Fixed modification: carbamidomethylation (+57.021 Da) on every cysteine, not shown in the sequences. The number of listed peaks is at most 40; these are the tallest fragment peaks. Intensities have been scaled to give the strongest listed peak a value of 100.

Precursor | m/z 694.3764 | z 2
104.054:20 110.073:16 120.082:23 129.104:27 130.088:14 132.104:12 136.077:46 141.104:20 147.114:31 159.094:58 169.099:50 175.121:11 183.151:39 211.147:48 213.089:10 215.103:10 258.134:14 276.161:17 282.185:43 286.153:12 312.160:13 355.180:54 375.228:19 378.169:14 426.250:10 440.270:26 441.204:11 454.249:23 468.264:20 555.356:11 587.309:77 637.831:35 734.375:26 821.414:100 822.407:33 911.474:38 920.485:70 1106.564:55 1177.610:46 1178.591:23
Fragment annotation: y1 = 147.114; y2 = 276.161; y3 = 375.228; y5 = 587.309; y6 = 734.375; y7 = 821.414; y8 = 920.485; y9 = 1106.564; y10 = 1177.610; y11(2+) = 637.831; b2 = 211.147; b3 = 282.185; b4 = 468.264; y1-H2O = 129.104; y1-NH3 = 130.088; a2 = 183.151; a4 = 440.270; int. PA-CO = 141.104; int. PA = 169.099; int. PD = 213.089; int. DV = 215.103; int. PDV = 312.160; int. PAW = 355.180; int. PDVE = 441.204; int. PAWV = 454.249; F immonium = 120.082; W immonium = 159.094
Top hit: LPAWVSFPDVEK (99%)
Chemical formula: C67H98N14O18
Calculated mass: 1386.7184 Da
Precursor error: +14.3 ppm
Backbone bonds with an ion: 10 of 11
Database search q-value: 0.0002
Source protein: Extended synaptotagmin-1 (ESYT1, Q9BSJ8)
Taxon: Homo sapiens
Precursor neutral mass: 1386.738 Da
Order taken from the database: P8-D9

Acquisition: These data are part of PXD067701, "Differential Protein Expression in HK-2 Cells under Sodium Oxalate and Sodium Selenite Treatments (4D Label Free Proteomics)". organism=Homo sapiens. Digestion of the proteins employed trypsin. Setup: Q Exactive, HCD.